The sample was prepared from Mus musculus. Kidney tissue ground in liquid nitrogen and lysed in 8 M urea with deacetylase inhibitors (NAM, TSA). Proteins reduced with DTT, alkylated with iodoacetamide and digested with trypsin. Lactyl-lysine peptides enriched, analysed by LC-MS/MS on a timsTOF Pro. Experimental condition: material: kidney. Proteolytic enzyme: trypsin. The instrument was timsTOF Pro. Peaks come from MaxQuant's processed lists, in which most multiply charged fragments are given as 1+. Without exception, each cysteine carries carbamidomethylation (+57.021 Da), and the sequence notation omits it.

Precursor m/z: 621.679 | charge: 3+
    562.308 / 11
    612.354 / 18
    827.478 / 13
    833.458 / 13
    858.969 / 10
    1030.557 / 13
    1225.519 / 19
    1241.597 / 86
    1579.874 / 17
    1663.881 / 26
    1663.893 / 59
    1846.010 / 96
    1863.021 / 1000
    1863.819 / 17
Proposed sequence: KAPQHTAVGFK(hib)QTVHK (prob. 35%) / other (prob. 65%)
Measured neutral mass: 1862.015 Da
Marked peaks: 1863.02 is precursor; 1663.89 is y14; 612.35 is y5; 1579.87 is b14; 1030.56 is y8; 833.46 is b8; 562.31 is b5; 858.97 is b15^2+